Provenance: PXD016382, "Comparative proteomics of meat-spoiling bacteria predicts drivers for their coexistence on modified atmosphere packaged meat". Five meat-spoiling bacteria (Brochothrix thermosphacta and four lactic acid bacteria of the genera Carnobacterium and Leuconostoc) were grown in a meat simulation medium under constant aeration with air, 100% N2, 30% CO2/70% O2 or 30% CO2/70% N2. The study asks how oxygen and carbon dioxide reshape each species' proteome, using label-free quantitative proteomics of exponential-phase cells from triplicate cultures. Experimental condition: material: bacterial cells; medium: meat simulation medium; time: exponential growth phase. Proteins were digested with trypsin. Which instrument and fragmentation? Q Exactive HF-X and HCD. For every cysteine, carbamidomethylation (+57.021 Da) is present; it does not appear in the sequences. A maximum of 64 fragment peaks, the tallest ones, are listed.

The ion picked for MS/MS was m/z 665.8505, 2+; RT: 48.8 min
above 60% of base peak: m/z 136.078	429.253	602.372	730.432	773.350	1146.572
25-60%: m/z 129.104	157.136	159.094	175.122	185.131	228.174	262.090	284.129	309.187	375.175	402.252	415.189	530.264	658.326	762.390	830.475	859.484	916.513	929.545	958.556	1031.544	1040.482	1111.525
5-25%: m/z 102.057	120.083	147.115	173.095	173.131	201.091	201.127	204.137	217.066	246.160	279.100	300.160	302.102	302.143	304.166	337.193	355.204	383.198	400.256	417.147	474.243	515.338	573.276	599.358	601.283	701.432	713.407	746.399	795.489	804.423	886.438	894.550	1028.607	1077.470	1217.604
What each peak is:
a2 157.136
imm(W) 159.094
y1 175.122
b2 185.131
y2 246.160
b3 300.160
int. ADD 302.102
y4 402.252
b4 415.189
int. DDW 417.147
y5 515.338
y6 602.372
y7-NH3 713.407
y7 730.432
y8 916.513
y9 1031.544
y10 1146.572
y11 1217.604
Best candidate: LADDWQSLGVAR (prob. 99%)
Mods: none; Theoretical neutral mass: 1329.6677 Da; Bond coverage: 10 of 11; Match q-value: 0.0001; Neutral mass: 1329.686 Da
Probable second peptide in the scan: KGFAEASAYDAIDGAPEER, 3+, precursor 666.32. Ions: y2 304.166, y4 530.264, y6 658.326, b8 762.390, y7 773.350, y8 886.438, b10 1040.482, b11 1111.525